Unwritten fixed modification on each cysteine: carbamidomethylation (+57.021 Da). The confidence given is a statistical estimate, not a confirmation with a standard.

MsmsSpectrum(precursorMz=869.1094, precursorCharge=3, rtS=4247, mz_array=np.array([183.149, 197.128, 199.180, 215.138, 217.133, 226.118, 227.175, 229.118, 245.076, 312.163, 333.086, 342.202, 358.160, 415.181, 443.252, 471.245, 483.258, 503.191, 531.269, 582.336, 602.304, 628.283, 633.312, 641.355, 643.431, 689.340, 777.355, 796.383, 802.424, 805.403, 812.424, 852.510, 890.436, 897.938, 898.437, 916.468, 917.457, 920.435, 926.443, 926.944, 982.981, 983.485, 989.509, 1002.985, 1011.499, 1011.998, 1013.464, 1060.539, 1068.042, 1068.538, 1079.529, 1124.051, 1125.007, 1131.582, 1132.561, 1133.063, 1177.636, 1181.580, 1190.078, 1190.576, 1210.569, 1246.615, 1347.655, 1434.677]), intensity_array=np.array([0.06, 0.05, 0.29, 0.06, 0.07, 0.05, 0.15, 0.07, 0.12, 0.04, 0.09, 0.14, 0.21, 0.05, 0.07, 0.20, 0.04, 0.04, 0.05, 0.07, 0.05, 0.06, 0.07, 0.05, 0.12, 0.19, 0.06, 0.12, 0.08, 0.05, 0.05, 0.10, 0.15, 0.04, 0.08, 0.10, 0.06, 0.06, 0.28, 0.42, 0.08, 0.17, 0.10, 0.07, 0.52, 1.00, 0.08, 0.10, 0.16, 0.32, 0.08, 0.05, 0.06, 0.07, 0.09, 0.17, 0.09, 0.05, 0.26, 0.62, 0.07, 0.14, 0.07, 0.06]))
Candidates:
#1 ILDEIGIGGERLEMYNLSAAMGPR | 99%
Chemical formula: C112H185N31O36S2; Share of listed intensity explained: 77%; Backbone bonds with an ion: 15 of 23; Order not shown by the fragments: G9-E13, A20-R24
Interpreted peaks: y19^2 isotope at 1011.998; y22^2 isotope at 1190.576; y19^2 at 1011.499; y17^2 isotope at 926.944; y20^2 isotope at 1068.538; a2 at 199.180; y17^2 at 926.443; y22^2 at 1190.078; int(LDE) at 358.160; b4 at 471.245; y7 at 689.340; y21^2 isotope at 1133.063; y18^2 isotope at 983.485; y20^2 at 1068.042; b2 at 227.175; y23^2 at 1246.615; b3 at 342.202; int(DE) at 245.076; y14-NH3^2 at 796.383; y9 at 916.468; y21^2 at 1132.561; y8 at 802.424; y10 at 1079.529; y18^2 at 982.981; y16^2 isotope at 898.437; y19-NH3^2 at 1002.985; a4 at 443.252; int(LD) at 229.118; y11 at 1210.569; y13-H2O at 1434.677; y6 at 602.304; b6 at 641.355; int(DEIG) at 415.181; y5 at 531.269; y21-NH3^2 at 1124.051; y16^2 at 897.938; y3-NH3 at 312.163

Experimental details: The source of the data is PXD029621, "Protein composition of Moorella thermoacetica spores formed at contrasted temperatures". The sample comes from Moorella thermoacetica ATCC 39073. Sample details: strain: ATCC 39073; material: spores; treatment: sporulation at 55 °C; medium: meat liver agar; extract: total spore protein extract. Protease used: trypsin. MS/MS on Exactive Plus, fragmentation by HCD.